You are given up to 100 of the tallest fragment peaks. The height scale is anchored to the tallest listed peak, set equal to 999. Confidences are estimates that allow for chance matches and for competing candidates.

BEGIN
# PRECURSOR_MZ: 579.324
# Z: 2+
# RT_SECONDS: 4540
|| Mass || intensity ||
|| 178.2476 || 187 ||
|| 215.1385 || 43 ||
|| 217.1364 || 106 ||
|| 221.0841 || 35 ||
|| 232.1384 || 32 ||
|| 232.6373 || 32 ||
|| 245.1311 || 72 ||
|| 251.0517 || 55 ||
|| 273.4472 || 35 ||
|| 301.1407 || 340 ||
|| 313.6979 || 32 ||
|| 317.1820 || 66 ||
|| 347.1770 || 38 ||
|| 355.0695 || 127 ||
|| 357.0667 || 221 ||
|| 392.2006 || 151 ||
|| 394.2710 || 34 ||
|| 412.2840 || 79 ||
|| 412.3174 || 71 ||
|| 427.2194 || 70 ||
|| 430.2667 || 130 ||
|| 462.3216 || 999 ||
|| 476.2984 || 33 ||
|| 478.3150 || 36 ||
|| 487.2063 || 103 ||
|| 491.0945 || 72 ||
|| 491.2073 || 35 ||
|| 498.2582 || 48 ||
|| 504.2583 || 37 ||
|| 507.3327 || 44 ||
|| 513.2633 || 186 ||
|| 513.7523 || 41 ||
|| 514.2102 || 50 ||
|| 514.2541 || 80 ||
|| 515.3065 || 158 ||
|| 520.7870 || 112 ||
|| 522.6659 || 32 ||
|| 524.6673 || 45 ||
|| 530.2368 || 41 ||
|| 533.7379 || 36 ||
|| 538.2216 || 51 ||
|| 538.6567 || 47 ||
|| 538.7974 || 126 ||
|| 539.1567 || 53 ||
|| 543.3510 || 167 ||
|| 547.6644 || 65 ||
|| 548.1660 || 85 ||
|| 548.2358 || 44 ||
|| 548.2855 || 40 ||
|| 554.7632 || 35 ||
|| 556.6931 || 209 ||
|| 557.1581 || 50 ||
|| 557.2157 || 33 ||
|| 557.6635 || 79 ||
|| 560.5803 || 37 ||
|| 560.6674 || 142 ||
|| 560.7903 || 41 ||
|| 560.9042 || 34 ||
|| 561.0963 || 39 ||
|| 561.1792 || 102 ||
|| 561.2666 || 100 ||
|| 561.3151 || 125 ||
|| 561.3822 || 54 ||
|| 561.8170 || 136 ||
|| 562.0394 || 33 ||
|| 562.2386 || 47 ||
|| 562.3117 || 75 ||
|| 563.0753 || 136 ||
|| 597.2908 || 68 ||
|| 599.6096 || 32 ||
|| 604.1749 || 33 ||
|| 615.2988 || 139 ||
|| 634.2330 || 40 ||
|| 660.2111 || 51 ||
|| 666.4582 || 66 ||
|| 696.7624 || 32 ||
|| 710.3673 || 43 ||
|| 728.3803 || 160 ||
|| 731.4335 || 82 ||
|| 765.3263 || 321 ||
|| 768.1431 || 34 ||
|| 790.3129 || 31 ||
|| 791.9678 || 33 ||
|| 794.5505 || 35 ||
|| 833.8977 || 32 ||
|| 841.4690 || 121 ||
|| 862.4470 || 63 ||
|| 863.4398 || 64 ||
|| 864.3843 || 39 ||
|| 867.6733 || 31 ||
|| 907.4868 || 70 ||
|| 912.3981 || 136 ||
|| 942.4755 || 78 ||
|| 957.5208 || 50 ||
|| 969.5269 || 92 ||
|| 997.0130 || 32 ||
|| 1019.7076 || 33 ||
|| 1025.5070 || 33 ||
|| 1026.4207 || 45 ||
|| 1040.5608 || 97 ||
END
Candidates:
* SLPESTLLQAV: confident
Modifications: none
Formula: C51H88N12O18
Share of listed intensity explained: 16%
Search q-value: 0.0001
Observed mass: 1156.633 Da
Stretches of unproven order: S1-L2, P3-E4
Assigned peaks: {"543.3510": "y5", "728.3803": "b7", "615.2988": "b6", "430.2667": "y4", "841.4690": "b8", "1040.5608": "b10", "969.5269": "b9", "731.4335": "y7", "514.2541": "b5", "427.2194": "b4", "597.2908": "b6-H2O", "317.1820": "y3", "957.5208": "y9", "710.3673": "b7-H2O"}

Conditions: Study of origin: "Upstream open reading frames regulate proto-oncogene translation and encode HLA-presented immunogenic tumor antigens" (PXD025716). The sample was taken from Homo sapiens. Sample details: material: CD34-enriched hematopoietic progenitor cells from mobilized blood; clinical group: benign (no hematological malignancy); extract: HLA class I peptides (W6/32 immunoaffinity); method: nano-LC-MS/MS, Orbitrap Fusion Lumos, CID, positive. The peptides were measured without protease digestion. For these spectra the fragmentation method was CID.